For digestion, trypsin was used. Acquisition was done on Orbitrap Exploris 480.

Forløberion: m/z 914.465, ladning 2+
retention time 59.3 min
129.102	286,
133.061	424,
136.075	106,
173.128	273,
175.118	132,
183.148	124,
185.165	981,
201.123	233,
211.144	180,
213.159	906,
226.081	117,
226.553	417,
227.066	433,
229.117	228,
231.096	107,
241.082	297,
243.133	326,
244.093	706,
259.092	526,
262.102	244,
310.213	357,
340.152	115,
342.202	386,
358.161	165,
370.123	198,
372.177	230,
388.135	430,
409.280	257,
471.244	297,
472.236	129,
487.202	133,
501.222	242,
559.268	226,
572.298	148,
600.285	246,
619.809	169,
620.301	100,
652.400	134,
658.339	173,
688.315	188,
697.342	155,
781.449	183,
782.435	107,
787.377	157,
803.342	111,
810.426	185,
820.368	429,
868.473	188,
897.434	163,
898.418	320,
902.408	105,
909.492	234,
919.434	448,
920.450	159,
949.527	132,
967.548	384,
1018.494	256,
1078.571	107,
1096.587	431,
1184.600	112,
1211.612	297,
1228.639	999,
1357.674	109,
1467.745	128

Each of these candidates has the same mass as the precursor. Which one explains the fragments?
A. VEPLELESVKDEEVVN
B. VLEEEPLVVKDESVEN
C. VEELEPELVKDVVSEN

Result: B, VLEEEPLVVKDESVEN.

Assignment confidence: 0.99
Fragment assignments: 1228.64 (y11), 185.17 (a2), 213.16 (b2), 244.09 (y2-H2O), 259.09 (internal EE), 919.43 (y8), 388.14 (internal EEE), 820.37 (y7), 133.06 (y1), 342.20 (b3), 310.21 (internal PLV), 243.13 (internal LE), 241.08 (internal EE-H2O), 1211.61 (y11-NH3), 471.24 (b4), 409.28 (internal PLVV), 1018.49 (y9), 600.29 (b5), 262.10 (y2), 501.22 (internal LEEE), 909.49 (b8), 201.12 (internal VE-CO), 372.18 (internal LEE), 229.12 (internal VE), 370.12 (internal EEE-H2O), 810.43 (b7), 211.14 (internal PL), 697.34 (b6), 652.40 (internal PLVVKD), 472.24 (internal VKDE), 1467.75 (b13), 183.15 (internal PL-CO), 803.34 (y7-NH3), 1357.67 (y12), 231.10 (internal EE-CO), 902.41 (y8-NH3)